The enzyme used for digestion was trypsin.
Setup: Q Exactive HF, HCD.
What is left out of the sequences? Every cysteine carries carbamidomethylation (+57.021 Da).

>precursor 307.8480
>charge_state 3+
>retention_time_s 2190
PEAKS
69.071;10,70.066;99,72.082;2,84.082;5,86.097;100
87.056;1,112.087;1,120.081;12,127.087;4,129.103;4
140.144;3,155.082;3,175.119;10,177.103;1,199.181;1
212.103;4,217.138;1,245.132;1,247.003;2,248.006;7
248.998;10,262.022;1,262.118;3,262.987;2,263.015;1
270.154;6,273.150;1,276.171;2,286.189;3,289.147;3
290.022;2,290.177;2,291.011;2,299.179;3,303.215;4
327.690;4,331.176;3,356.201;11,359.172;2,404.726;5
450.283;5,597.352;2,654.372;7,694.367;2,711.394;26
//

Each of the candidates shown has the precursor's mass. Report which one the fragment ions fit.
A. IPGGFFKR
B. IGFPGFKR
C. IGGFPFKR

Result: A, IPGGFFKR. Matched b and y ion counts: 10 for A, 4 for B and 4 for C.

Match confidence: 0.99
Marked peaks: 70.066 immonium P; 84.082 immonium K-NH3; 86.097 immonium L/I; 112.087 immonium R-NH3; 120.081 immonium F; 127.087 PG-CO internal; 155.082 PG internal; 175.119 y1+; 212.103 PGG internal; 262.118 GGF internal; 270.154 y7+++; 276.171 FK internal; 286.189 y2-NH3+; 299.179 y4++; 303.215 y2+; 327.690 y5++; 356.201 y6++; 359.172 PGGF internal; 404.726 y7++; 450.283 y3+; 597.352 y4+; 654.372 y5+; 694.367 y6-NH3+; 711.394 y6+